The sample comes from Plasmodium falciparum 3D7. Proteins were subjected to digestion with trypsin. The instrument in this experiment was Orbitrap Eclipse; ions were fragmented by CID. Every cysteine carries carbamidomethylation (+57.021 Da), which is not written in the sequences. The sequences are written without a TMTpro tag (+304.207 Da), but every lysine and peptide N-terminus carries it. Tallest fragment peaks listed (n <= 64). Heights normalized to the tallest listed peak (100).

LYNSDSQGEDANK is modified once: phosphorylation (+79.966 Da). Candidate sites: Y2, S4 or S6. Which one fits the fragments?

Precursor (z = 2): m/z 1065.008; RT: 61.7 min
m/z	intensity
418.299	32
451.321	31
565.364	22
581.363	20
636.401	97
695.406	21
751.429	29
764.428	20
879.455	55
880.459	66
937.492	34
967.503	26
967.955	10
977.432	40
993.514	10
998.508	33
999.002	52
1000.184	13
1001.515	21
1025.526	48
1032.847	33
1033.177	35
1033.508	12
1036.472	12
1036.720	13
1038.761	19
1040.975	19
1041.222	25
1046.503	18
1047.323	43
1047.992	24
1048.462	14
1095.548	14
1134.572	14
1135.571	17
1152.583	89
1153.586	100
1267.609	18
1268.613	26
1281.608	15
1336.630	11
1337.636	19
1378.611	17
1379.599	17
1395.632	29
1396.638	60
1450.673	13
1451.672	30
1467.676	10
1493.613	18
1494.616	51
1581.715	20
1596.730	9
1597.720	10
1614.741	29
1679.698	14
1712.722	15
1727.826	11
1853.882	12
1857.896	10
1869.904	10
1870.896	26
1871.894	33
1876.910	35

Agreement with b2+ at 581.363 and b3+ at 695.406 is found for S4 but not for Y2. What is seen for b5+ at 977.432, y8+ at 1152.583 and y9+ at 1267.609 fits S4 and does not fit S6. LYNS[Phospho]DSQGEDANK, with S4 as the site.

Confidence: 0.99
Ion assignments:
451.321 y1+
565.364 y2+
636.401 y3+
751.429 y4+
937.492 y6+
1152.583 y8+
1267.609 y9+
418.299 b1+
581.363 b2+
695.406 b3+
977.432 b5+
1493.613 b10+
1134.572 y8-H2O+
1336.630 y10-H3PO4+
1450.673 y11-H3PO4+
764.428 b4-H3PO4+
879.455 b5-H3PO4+
1395.632 b10-H3PO4+
1135.571 y8-H2O+ M+1
1153.586 y8+ M+1
1268.613 y9+ M+1